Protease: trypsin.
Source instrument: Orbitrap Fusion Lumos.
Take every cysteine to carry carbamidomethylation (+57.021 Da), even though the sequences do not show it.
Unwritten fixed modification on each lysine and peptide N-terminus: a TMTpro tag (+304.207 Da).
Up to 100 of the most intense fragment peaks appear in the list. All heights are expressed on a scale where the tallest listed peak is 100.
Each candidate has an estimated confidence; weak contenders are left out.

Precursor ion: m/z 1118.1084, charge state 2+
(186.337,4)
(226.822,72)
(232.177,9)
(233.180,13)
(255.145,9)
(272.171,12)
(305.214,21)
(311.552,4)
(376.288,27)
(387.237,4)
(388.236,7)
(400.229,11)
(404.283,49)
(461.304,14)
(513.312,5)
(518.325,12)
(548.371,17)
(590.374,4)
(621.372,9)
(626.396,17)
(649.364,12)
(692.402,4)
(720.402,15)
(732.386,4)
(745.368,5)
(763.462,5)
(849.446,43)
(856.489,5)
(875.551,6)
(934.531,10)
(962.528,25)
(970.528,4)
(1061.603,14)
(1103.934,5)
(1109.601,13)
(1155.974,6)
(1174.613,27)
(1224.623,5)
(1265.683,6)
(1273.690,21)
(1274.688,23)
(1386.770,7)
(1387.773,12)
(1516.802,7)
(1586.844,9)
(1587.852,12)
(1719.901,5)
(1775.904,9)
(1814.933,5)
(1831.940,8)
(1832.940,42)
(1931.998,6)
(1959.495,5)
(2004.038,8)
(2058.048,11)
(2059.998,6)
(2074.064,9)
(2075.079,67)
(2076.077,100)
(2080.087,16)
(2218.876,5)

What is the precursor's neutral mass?
In daltons, 2234.202, from (m/z − 1.00728) × 2.

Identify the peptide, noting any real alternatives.
- VGGMAEIVGFNTELLQPR (99%)

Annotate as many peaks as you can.
255.145 = y2-NH3, 272.171 = y2, 305.214 = cleaved tag, 376.288 = a1, 400.229 = y3, 404.283 = b1, 461.304 = b2, 513.312 = y4, 518.325 = b3, 621.372 = a4, 626.396 = y5, 649.364 = b4, 692.402 = a5, 720.402 = b5, 849.446 = b6, 856.489 = y7, 934.531 = a7, 962.528 = b7, 970.528 = y8, 1061.603 = b8, 1109.601 = precursor-NH3²⁺, 1174.613 = y10, 1265.683 = b10, 1273.690 = y11, 1274.688 = y11 M+1, 1386.770 = y12, 1586.844 = y14, 1587.852 = y14 M+1, 1831.940 = y17